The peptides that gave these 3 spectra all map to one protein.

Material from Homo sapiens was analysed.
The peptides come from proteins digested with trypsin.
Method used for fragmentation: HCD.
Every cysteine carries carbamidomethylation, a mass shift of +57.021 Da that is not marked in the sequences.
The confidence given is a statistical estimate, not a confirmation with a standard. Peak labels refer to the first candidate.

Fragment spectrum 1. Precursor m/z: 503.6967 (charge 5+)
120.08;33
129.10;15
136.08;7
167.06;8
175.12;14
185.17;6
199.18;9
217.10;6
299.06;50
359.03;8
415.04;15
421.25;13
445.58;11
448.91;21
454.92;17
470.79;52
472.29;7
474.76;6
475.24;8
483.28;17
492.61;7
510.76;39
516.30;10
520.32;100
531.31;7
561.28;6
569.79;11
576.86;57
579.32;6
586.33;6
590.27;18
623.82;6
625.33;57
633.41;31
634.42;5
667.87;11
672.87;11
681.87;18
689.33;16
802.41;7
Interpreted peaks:
175.12: y1 +R
472.29: y4 +PVT
586.33: y5 +N
421.25: y7^2+ +VR
470.79: y8^2+ +V
520.32: y9^2+ +V
576.86: y10^2+ +I
633.41: y11^2+ +L
531.31: b4
510.76: b8^2+
561.28: b9^2+ +T
625.33: b10^2+ +K
681.87: b11^2+ +L
454.92: b11^3+
492.61: b12^3+ +I
672.87: b11-H2O^2+
120.08: imm F
Suggested sequence: RIFNMSRDTKLIVVVRNPVTR
Estimated probability: 99%

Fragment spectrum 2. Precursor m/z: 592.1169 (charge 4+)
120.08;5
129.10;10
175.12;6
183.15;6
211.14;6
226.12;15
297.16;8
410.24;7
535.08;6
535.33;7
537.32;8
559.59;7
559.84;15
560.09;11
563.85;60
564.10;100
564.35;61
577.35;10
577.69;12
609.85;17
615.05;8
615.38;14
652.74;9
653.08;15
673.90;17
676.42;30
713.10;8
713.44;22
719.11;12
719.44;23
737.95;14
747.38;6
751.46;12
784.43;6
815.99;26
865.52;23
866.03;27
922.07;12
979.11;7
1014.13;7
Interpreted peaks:
175.12: y1 +R
609.85: y11^2+
673.90: y12^2+ +K
737.95: y13^2+ +K
815.99: y15^2+ +GV
865.52: y16^2+ +V
577.35: y16^3+
922.07: y17^2+ +I
615.05: y17^3+
652.74: y18^3+ +L
1014.13: y19^2+ +A
676.42: y19^3+
719.11: y20^3+ +Q
751.46: y21^3+ +P
563.85: y21^4+
211.14: b2 +LP
410.24: b4 +QA
183.15: a2
297.16: PQA internal
120.08: imm F
564.10: y21^4+ M+1
564.35: y21^4+ M+2
577.69: y16^3+ M+1
615.38: y17^3+ M+1
653.08: y18^3+ M+1
719.44: y20^3+ M+1
866.03: y16^2+ M+1
Suggested sequence: LPQALIVGVKKGGTRAVLEFIR
Estimated probability: 99%

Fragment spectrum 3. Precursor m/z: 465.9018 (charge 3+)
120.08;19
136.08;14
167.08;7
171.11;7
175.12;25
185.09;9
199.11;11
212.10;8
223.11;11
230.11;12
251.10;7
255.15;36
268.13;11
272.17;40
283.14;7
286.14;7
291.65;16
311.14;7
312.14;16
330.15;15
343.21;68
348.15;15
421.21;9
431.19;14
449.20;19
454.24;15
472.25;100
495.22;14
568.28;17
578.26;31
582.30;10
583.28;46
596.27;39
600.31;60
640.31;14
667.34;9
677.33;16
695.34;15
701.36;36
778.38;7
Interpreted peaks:
175.12: y1 +R
272.17: y2 +P
343.21: y3 +A
472.25: y4 +E
600.31: y5 +Q
701.36: y6 +T
199.11: b2 +TP
286.14: b3 +S
449.20: b4 +Y
596.27: b5 +F
695.34: b6 +V
255.15: y2-NH3
454.24: y4-H2O
582.30: y5-H2O
583.28: y5-NH3
291.65: y5-H2O^2+
268.13: b3-H2O
431.19: b4-H2O
578.26: b5-H2O
677.33: b6-H2O
778.38: b7-H2O
171.11: a2
421.21: a4
568.28: a5
667.34: a6
167.08: PS-H2O internal
185.09: PS internal
212.10: TQ-H2O internal
223.11: SY-CO internal
230.11: TQ internal
251.10: SY internal
283.14: YF-CO internal
311.14: YF internal
330.15: PSY-H2O internal
348.15: PSY internal
495.22: PSYF internal
120.08: imm F
136.08: imm Y
Suggested sequence: TPSYFVTQEAPR
Estimated probability: 99%

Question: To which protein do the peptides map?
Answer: Heparan sulfate glucosamine 3-O-sulfotransferase 2 (HS3ST2, Q9Y278).

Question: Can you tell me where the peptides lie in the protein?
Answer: LPQALIVGVKKGGTRAVLEFIR (114-135), TPSYFVTQEAPR (178-189), RIFNMSRDTKLIVVVRNPVTR (190-210).

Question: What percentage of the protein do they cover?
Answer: covered=55; length=367 residues; coverage=15%